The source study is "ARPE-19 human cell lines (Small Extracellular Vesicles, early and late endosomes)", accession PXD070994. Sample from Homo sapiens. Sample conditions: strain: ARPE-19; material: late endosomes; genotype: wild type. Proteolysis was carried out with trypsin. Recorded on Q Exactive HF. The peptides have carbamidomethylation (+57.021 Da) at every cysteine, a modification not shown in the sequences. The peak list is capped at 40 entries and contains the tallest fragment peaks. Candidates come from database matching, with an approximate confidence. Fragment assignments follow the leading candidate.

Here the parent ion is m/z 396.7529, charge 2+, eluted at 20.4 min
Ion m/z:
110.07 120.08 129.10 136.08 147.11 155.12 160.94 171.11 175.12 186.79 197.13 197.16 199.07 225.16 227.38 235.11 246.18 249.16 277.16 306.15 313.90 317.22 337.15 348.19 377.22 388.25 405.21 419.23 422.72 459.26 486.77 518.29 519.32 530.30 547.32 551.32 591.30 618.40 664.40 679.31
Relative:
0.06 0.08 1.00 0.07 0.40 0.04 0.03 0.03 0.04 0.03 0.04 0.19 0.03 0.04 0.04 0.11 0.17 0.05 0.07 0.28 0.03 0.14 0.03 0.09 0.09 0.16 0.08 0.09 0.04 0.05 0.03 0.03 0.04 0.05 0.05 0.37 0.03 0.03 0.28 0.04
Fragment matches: 129.10 (y_1-H2O), 147.11 (y_1), 551.32 (y_5), 306.15 (int YAA), 664.40 (y_6), 246.18 (y_2), 388.25 (y_4), 317.22 (y_3), 348.19 (int IYA), 419.23 (int IYAA), 405.21 (int YAAV), 136.08 (immonium Y), 459.26 (b_4-NH3), 547.32 (b_5), 225.16 (b_2-NH3)
Plausible peptides:
  KIYAAVK (confident)
Modified residues: none | Monoisotopic mass: 791.4905 Da | Precursor error: +0.9 ppm | Share of listed intensity explained: 72% | Bond coverage: 6 of 6 | Protein match: Transmembrane 9 superfamily member 4 (TM9SF4, Q92544) | Observed mass: 791.491 Da